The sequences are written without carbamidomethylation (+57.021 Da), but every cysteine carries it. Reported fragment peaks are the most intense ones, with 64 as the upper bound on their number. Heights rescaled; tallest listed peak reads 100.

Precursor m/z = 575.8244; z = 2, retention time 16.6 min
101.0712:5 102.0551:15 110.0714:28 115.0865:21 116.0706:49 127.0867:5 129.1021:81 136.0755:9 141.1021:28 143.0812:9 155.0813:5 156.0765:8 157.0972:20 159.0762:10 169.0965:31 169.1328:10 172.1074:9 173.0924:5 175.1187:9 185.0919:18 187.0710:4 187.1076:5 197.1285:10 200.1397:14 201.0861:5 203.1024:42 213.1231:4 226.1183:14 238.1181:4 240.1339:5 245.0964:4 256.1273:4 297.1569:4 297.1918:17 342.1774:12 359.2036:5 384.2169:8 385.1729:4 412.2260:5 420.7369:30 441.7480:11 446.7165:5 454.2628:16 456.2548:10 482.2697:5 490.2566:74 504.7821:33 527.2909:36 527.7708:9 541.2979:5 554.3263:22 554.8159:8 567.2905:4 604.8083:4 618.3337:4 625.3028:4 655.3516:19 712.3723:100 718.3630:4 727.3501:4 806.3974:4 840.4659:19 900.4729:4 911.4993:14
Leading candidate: [Carbamyl]-VPAKGGAPAPSR - probable
Modifications: carbamylation on the N-terminus | Molecular formula: C49H83N17O15 | Intensity explained: 38% | Source protein: Disintegrin and metalloproteinase domain-containing protein 8 (ADAM8, P78325) | Residues: 710-721 | Protein's organism: Homo sapiens
Marked peaks: {"115.0865": "a1", "143.0812": "b1", "175.1187": "y1", "226.1183": "internal GAP", "238.1181": "internal APS-H2O", "240.1339": "b2", "256.1273": "internal APS", "297.1569": "internal GAPA", "297.1918": "internal PAK", "342.1774": "y3-NH3", "359.2036": "y3", "412.2260": "y4-H2O", "420.7369": "y9^2+", "456.2548": "y10^2+", "482.2697": "internal PAKGGA", "504.7821": "y11^2+", "527.2909": "y5", "655.3516": "y7", "712.3723": "y8", "840.4659": "y9", "911.4993": "y10"}

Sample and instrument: The sample is from Homo sapiens. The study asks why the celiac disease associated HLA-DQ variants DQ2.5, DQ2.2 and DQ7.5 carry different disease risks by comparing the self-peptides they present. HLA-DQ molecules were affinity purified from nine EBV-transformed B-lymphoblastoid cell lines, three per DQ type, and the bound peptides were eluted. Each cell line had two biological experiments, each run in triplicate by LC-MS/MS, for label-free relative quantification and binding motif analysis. HLA-DQ was affinity purified with anti-DQ antibody SPV-L3, and peptides were acid eluted and desalted on C18 tips. Analysis used nano-LC on a PepMap C18 15 cm column with a 45 min gradient, Q Exactive data-dependent MS/MS, and MaxQuant label-free quantification. Fragmentation mode: HCD.